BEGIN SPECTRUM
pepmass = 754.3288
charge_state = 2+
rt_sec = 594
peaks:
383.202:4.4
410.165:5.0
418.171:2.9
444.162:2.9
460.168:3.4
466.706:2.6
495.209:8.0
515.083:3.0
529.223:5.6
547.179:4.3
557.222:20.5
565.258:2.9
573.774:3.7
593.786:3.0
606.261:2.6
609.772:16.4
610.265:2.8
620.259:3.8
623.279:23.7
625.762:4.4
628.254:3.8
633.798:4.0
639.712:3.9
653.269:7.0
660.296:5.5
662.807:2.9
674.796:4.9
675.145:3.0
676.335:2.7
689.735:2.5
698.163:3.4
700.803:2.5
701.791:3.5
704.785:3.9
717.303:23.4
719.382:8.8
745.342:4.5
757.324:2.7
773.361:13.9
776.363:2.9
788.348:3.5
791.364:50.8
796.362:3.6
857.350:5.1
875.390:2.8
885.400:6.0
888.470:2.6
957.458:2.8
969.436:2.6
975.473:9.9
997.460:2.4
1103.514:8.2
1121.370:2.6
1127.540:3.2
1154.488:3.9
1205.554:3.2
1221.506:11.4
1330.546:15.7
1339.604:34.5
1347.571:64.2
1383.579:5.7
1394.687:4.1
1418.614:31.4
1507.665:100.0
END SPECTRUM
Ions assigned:
mz,ion
620.259,y6
717.303,y7
788.348,y8
885.400,y9
623.279,b5
791.364,b7
1103.514,b10
609.772,b11++
1347.571,b12
1418.614,b13
606.261,b5-NH3
773.361,b7-H2O
957.458,b9-H2O
1330.546,b12-NH3
700.803,b13-H2O++
745.342,p-H2O++
1507.665,p
460.168,internal SQDE
557.222,internal PSQDE
628.254,internal PSQDEA
Best candidate: EDLHQPAPSQDEAA
Assignment confidence: 0.99
Next best: none in contention
Modifications: none
Chemical formula: C62H94N18O26
Bonds covered: 8 of 13
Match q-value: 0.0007
Order not fixed by the main ion series: E1-Q5, S9-Q10

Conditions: The sample was taken from Sus scrofa domesticus. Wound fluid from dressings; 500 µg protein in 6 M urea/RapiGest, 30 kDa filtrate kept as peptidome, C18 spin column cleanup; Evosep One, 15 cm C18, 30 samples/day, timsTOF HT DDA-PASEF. Experimental condition: material: wound fluid from dressing; time: 24 hours post infection (day 1); extract: endogenous peptides (30 kDa filtrate). Enzyme used for proteolysis: trypsin. Data acquired on timsTOF HT.